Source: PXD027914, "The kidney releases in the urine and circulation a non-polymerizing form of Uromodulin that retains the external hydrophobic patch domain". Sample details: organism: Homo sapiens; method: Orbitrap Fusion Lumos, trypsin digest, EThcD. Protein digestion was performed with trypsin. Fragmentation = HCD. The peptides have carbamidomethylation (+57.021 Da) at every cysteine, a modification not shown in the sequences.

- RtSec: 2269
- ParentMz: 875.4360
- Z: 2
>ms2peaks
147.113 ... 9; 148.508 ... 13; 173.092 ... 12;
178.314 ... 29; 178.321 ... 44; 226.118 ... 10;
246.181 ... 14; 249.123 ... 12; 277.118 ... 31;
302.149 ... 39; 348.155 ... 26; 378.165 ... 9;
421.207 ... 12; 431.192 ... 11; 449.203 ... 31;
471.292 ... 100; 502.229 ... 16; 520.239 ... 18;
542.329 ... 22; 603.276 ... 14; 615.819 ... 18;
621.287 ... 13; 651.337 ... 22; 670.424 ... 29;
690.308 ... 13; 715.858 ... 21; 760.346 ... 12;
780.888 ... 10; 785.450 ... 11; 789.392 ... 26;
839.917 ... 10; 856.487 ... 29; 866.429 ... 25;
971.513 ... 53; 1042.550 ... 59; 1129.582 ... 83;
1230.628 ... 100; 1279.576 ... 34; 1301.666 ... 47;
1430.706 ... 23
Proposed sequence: ATFEATSADADKAPQVK (very high)
PTMs: none | Theoretical neutral mass: 1748.8581 Da | Precursor mass error: -0.4 ppm | Matched intensity: 90% | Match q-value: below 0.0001 | Order taken from the database: P14-Q15
Matched peaks: y1 (147.113) | b2 (173.092) | internal PQ (226.118) | y2 (246.181) | internal TF (249.123) | internal FE (277.118) | b3-18 (302.149) | internal FEA (348.155) | internal TFE (378.165) | a4 (421.207) | b4-18 (431.192) | b4 (449.203) | y4 (471.292) | b5-18 (502.229) | b5 (520.239) | y5 (542.329) | b6-18 (603.276) | y12^2 (615.819) | b6 (621.287) | y13^2 (651.337) | y6 (670.424) | b7-18 (690.308) | y14^2 (715.858) | y7 (785.450) | y15^2 (789.392) | y16^2 (839.917) | y8 (856.487) | precursor-18^2 (866.429) | y9 (971.513) | y10 (1042.550) | y11 (1129.582) | y12 (1230.628) | b13 (1279.576) | y13 (1301.666) | y14 (1430.706)